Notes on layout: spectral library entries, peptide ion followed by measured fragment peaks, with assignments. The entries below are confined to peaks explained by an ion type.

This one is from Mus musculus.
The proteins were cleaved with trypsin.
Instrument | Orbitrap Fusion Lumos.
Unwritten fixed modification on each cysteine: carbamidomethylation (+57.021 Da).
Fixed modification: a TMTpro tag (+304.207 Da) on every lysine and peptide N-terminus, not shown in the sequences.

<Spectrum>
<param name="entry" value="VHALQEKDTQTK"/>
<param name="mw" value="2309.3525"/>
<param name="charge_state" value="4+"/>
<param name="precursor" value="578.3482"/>
<masses>110.072 271.175 305.216 306.696 376.292 404.286 451.322 541.342 552.374 725.456</masses>
<heights>810 999 342 454 123 611 523 279 217 131</heights>
<annotation>"H immonium" "b2++" "intact tag" "b3++" "a1+" "b1+" "y1+" "b2+" "y2+" "b4+"</annotation>
</Spectrum>
Conf.: 0.99

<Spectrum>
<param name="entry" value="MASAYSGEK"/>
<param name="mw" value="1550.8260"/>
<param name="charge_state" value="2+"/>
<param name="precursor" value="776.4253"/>
<masses>136.077 230.115 305.217 436.257 451.324 507.295 594.323 637.378 665.368 828.440 1116.575</masses>
<heights>596 365 999 939 729 789 939 652 426 462 397</heights>
<annotation>"Y immonium" "internal ASA" "intact tag" "b1+" "y1+" "b2+" "b3+" "y3+" "b4+" "b5+" "y8+"</annotation>
</Spectrum>
Conf.: 0.99

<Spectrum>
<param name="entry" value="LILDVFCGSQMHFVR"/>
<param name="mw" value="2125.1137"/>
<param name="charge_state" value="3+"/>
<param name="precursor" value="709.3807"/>
<masses>101.071 104.054 110.072 120.081 175.120 229.119 269.108 274.189 279.664 305.217 390.306 418.301 421.259 503.391 531.384 558.317 644.470 689.360 759.496 800.384 817.414 858.571 904.457 961.474 1121.495 1268.573</masses>
<heights>74 35 233 890 180 58 53 52 47 172 76 491 127 34 463 123 161 107 999 48 71 233 89 299 252 139</heights>
<annotation>"Q immonium" "M immonium" "H immonium" "F immonium" "y1+" "internal LD" "internal MH" "y2+" "y4++" "intact tag" "a1+" "b1+" "y3+" "a2+" "b2+" "y4+" "b3+" "y5+" "b4+" "y6-NH3+" "y6+" "b5+" "y7+" "y8+" "y9+" "y10+"</annotation>
</Spectrum>
Conf.: 0.99